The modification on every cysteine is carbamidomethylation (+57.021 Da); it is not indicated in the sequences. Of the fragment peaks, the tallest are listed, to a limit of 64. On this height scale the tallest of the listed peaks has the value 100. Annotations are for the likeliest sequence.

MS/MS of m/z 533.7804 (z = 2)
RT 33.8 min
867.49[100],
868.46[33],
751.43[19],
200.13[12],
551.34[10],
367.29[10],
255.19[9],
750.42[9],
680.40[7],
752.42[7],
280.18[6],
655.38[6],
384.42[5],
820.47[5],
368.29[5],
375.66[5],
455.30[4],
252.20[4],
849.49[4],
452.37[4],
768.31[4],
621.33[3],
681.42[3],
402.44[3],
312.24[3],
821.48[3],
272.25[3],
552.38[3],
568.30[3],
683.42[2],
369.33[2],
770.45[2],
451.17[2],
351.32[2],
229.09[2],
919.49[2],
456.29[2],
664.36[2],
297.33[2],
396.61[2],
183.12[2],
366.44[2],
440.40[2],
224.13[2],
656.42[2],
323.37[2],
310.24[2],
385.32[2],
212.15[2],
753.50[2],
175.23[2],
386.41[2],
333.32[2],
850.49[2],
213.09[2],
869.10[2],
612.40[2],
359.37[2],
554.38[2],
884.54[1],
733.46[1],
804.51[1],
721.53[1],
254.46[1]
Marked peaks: y4 (455.30); y7 (770.45); y8 (867.49); b2 (200.13); b3 (297.33); b6 (612.40); b7 (683.42); b8 (820.47); y2-H2O (229.09); y3-NH3 (367.29); y8-H2O (849.49); b2-NH3 (183.12); b3-NH3 (280.18); b8 13C (821.48); y8-H2O 13C (850.49); y8 13C (868.46)
Best match: AKPDTVAHEV - 99%
Theoretical neutral mass: 1065.5455 Da | Explained intensity: 54% | Residues the ladder does not order: A1-K2, D4-V6, E9-V10

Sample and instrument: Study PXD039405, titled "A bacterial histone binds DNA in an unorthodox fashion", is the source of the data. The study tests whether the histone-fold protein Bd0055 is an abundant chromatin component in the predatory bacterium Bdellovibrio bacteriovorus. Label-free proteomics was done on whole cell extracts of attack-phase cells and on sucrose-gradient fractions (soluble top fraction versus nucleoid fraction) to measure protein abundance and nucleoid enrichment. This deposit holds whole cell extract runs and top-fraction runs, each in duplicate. Sample conditions: organism: Bdellovibrio bacteriovorus; material: cells; extract: sucrose gradient top fraction (soluble cytosolic proteins); method: LTQ Orbitrap Velos, CID, 120 min stepped gradient. Peptides were produced with trypsin as the protease. How were the ions fragmented? By CID. Fragment masses are of low resolution, good to about 0.5 m/z.